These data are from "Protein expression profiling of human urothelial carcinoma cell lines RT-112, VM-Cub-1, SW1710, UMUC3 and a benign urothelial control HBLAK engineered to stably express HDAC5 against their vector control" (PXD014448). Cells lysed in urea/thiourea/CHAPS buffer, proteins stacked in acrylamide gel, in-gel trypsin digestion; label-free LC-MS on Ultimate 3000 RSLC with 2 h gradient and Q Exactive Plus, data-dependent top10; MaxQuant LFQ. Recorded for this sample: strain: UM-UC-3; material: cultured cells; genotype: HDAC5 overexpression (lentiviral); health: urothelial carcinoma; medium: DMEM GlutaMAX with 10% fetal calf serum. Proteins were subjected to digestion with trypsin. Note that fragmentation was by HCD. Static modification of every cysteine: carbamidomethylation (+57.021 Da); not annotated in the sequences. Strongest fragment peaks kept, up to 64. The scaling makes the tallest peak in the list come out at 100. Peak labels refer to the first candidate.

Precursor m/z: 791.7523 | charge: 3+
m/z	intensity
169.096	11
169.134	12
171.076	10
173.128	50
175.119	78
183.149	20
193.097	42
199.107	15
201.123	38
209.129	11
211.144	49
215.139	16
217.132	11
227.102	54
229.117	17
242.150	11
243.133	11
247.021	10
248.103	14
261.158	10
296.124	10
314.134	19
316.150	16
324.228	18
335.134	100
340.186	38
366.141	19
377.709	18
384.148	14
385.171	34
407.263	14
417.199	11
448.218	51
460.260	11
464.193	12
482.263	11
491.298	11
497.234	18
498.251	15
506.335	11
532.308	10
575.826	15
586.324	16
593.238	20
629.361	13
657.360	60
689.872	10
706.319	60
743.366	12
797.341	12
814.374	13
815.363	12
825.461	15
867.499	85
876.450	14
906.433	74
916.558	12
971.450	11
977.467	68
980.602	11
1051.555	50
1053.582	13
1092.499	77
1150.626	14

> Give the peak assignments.
175.119 y1 | 217.132 a2 | 316.150 internal SID | 324.228 internal PLL | 340.186 internal PEI | 417.199 internal TSID | 464.193 y3 | 586.324 b5 | 593.238 y4 | 629.361 a6 | 657.360 b6 | 706.319 y5 | 867.499 b8 | 906.433 y7 | 977.467 y8 | 1092.499 y9

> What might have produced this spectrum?
FPEIVAPLLTSIDAISLECER
Probability: 0.99
Close rivals: nothing close

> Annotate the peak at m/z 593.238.
The peak at m/z 593.238 comes from y4, that is, the last 4 residues (ECER), charge 1+.

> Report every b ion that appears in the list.
b5, b6 and b8.